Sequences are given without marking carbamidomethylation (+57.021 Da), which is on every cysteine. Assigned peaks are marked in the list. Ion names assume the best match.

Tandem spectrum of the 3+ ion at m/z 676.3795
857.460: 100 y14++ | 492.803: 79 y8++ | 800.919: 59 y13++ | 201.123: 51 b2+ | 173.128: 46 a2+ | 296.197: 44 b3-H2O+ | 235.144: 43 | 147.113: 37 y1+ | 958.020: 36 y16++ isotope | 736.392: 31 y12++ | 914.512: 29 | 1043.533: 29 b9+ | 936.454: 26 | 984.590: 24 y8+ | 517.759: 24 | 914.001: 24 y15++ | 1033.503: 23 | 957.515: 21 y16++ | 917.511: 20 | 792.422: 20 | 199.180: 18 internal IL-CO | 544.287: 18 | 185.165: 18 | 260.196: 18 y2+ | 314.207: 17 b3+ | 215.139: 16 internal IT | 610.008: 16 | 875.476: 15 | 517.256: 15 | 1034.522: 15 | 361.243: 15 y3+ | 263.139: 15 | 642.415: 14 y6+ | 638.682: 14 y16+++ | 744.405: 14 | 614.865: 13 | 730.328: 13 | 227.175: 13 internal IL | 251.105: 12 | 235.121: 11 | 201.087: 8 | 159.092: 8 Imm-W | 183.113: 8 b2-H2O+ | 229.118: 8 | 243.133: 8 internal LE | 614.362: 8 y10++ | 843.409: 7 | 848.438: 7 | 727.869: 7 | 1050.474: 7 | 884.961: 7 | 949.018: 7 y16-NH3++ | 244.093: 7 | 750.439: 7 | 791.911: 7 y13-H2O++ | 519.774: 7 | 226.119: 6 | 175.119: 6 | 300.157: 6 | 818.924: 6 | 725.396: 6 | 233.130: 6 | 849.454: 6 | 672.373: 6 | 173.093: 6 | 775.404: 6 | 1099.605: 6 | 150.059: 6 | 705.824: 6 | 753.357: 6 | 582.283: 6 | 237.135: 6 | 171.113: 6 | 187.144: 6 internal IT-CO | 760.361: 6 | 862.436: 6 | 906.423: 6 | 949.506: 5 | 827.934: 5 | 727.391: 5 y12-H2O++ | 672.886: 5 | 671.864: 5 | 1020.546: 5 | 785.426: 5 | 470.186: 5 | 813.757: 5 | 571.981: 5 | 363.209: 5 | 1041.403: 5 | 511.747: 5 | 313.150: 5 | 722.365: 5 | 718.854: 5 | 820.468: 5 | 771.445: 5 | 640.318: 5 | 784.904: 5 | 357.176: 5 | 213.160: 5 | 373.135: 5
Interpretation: LSILEEDKDWRPAITIK (confidence 0.99)
Modified residues: none; Share of listed intensity explained: 54%; Bonds covered: 11 of 16; Observed mass: 2026.117 Da; Order taken from the database: E6-D7, K8-D9, W10-R11, P12-I14

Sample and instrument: The sample was prepared from Homo sapiens. The sample: strain: LoVo. The experiment used HCD for fragmentation.